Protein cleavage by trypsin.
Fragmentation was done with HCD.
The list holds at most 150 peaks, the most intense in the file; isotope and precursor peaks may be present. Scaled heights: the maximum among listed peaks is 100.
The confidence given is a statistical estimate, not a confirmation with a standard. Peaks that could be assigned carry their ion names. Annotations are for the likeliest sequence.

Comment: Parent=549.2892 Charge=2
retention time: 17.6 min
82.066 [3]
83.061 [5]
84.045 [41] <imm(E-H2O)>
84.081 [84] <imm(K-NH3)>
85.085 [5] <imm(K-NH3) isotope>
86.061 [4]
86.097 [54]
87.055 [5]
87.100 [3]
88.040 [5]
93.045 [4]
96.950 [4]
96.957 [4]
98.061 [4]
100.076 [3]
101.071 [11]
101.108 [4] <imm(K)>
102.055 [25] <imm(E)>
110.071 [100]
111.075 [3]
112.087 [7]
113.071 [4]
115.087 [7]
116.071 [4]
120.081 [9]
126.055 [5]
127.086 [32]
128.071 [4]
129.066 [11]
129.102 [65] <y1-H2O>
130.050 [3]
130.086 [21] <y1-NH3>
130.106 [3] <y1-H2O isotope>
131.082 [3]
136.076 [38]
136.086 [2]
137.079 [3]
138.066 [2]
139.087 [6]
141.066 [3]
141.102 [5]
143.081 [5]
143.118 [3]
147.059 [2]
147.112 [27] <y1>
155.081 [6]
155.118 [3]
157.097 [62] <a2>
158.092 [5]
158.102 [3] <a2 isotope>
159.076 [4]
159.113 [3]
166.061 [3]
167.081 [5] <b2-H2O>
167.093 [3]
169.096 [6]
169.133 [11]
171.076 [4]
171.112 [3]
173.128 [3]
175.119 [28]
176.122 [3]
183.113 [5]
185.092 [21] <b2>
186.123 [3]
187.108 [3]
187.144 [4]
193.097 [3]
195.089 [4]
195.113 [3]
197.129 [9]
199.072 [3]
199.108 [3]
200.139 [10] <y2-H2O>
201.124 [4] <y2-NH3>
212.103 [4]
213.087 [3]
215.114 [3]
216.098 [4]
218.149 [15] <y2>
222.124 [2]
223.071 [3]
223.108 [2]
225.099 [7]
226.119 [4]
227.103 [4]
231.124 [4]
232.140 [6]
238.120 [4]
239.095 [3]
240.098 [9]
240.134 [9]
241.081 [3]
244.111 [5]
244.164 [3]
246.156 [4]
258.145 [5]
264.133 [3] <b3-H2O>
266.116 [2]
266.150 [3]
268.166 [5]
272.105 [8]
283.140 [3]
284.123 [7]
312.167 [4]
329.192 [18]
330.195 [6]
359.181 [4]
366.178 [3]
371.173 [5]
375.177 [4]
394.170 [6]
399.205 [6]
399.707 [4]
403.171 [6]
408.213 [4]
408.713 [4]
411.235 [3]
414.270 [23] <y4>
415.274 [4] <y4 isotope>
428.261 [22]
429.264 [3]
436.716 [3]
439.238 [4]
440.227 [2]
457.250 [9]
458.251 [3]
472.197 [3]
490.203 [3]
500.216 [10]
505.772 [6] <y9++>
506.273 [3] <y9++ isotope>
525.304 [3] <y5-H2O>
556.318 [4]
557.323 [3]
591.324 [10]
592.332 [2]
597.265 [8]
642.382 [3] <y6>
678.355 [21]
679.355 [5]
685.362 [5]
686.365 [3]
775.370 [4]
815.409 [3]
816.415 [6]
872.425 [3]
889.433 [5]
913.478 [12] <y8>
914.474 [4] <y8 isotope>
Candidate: SPPC[Propionamide]VEPVAK (70%)
Neutral mass: 1096.564 Da